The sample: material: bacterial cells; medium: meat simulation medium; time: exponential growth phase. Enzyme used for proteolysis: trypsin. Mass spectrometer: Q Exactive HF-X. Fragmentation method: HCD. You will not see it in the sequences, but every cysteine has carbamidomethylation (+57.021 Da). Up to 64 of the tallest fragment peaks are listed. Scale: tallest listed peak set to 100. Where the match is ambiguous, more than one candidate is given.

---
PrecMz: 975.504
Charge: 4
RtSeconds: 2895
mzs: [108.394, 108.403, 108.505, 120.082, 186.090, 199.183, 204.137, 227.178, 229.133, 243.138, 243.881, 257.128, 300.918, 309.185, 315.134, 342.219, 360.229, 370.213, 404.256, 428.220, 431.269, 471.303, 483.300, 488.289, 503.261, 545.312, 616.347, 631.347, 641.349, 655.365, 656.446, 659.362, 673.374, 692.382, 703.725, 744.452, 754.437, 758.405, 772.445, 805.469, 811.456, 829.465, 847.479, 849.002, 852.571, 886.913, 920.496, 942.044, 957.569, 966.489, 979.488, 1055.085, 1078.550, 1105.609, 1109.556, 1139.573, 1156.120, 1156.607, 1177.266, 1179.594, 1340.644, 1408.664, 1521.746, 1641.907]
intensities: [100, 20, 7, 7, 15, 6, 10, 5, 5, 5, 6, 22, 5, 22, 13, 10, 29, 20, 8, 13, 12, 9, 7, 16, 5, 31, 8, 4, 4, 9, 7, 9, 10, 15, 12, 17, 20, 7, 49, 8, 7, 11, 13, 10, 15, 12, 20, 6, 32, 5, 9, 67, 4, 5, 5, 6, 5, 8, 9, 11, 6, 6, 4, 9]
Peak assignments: {"656.446": "y6", "852.571": "y8 +PV", "849.002": "y16^2", "942.044": "y18^2 +GE", "1055.085": "y20^2 +PE", "703.725": "y20^3", "1105.609": "y21^2 +T", "1139.573": "y32^3", "1177.266": "y33^3 +I", "186.090": "b3 +GGA", "257.128": "b4 +A", "370.213": "b5 +I", "483.300": "b6 +I", "1340.644": "b14", "886.913": "b18-H2O^2", "229.133": "a4", "342.219": "a5", "120.082": "imm(F)"}
Top hit: GGAAIIFADHGNSETM[Oxidation]TTPEGEPHTAHTTVPVPVIVTK
Match confidence: fairly confident
Alternatives: nothing close
Mods: oxidation on M16
Formula: C170H268N46O57S
Theoretical neutral mass: 3897.9207 Da
Share of listed intensity explained: 28%
Cleavages seen: 11 of 37
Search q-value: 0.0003
Observed mass: 3897.987 Da
Residues whose order the peaks leave open: G1-A3, F7-E14, T15-T17, P19-E20, G21-E22, P23-V30, P31-V32, P33-K38